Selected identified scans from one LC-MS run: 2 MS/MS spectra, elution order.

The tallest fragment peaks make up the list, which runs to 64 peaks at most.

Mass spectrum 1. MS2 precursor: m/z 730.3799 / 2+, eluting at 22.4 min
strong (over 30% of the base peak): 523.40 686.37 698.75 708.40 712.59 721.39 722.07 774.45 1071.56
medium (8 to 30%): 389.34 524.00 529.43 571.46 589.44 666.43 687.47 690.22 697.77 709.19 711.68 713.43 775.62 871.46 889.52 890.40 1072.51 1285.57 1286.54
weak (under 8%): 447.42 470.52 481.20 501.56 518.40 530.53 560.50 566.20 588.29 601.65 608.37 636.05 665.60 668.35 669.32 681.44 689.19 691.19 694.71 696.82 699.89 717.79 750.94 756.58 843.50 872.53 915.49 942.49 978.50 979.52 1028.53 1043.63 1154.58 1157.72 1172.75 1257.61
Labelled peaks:
389.34 y3
518.40 y4
589.44 y5
774.45 y7
889.52 y8
523.40 y9++
571.46 b5
686.37 b6
871.46 b8
942.49 b9
1071.56 b10
1172.75 b11
1285.57 b12
1028.53 y9-NH3
668.35 b6-H2O
1154.58 b11-H2O
843.50 a8
1043.63 a10
721.39 precursor-H2O++
687.47 b6 iso1
775.62 y7 iso1
890.40 y8 iso1
1072.51 b10 iso1
1286.54 b12 iso1
Interpretation: ATIERDGQAETLR 99%
Chemical formula: C59H102N20O23
Bond coverage: 8 of 12
Stretches of unproven order: A1-E4, G7-Q8

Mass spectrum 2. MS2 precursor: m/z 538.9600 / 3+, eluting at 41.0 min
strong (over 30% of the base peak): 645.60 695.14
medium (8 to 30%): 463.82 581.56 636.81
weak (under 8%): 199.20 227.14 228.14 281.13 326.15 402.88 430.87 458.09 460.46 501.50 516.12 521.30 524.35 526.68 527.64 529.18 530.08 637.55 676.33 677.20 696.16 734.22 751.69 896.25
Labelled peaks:
402.88 y7++
460.46 y8++
524.35 y9++
581.56 y10++
645.60 y11++
695.14 y12++
463.82 y12+++
751.69 y13++
501.50 y13+++
227.14 b2
199.20 a2
636.81 y11-NH3++ or y11-H2O++
Interpretation: LLVQNQDEMLKAGR 99%
Chemical formula: C68H119N21O22S
Bond coverage: 7 of 13
Stretches of unproven order: E8-R14

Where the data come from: The sample comes from Magallana gigas. Experimental condition: material: gill mitochondria. The protein sample was treated with trypsin for digestion. Dissociation method: CID. The fragment scans are low resolution (about ±0.5 m/z).